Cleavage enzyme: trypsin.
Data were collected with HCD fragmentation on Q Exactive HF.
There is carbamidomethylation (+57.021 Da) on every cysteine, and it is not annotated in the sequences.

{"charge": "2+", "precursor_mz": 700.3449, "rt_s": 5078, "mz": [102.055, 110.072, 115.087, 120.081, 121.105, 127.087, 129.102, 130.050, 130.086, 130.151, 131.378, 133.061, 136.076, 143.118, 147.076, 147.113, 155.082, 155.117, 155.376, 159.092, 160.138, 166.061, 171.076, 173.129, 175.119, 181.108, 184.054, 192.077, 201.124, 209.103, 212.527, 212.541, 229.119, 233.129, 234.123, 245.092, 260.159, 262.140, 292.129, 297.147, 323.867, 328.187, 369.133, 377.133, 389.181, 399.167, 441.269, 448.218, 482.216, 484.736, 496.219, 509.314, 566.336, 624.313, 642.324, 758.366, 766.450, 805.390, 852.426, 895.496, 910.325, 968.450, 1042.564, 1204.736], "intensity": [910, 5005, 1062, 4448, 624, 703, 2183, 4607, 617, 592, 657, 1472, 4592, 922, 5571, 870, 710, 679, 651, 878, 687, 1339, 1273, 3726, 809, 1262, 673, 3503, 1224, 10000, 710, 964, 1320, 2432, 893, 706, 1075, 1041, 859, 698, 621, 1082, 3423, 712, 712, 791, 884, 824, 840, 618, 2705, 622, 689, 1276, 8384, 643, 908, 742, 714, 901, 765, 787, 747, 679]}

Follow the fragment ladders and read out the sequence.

The uncharged mass of the precursor at m/z 700.3449 (2+) is 1398.675 Da.

y series, read from the C-terminus, beginning at water plus a proton (19.018):
y1 147.113: +128.095 = K
y2 262.140: +115.027 = D
y3 448.218: +186.078 = W
y5 642.324: +194.106 = a gap consistent with P + P
y6 805.390: +163.066 = Y
From the last y ion to the whole peptide (MH+): 594.29 = a gap that this step does not resolve

b ladder as read from the N-terminus, with a proton (1.007) as the base:
b2 209.103: +208.096 = a gap that could be A + H
b3 369.133: +160.030 = C(+57.02)
b4 482.216: +113.083 = L/I
b6 758.366: +276.150 = a gap that could be L/I + Y

Across the two ladders, b 482.216 to the complement of y 805.390: 113.08 = L/I

What the steps support is <208.096>CLLY<194.106>WDK; they leave the rest open. Each L may be isoleucine.

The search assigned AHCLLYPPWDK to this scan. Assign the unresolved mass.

Gap 208.096 -> AH (208.096)
Gap 194.106 -> PP (194.106)
Total: 1398.675 Da calculated, 1398.675 Da from the precursor.

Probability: 0.99
Assigned peaks:
- 147.113: y(1) +K
- 262.140: y(2) +D
- 448.218: y(3) +W
- 642.324: y(5) +PP
- 805.390: y(6) +Y
- 209.103: b(2) +AH
- 369.133: b(3) +C
- 482.216: b(4) +L
- 758.366: b(6) +LY
- 129.102: y(1)-H2O
- 130.086: y(1)-NH3
- 624.313: y(5)-H2O
- 181.108: a(2)
- 399.167: internal PWD
- 496.219: internal PPWD
- 110.072: imm(H)
- 136.076: imm(Y)
- 159.092: imm(W)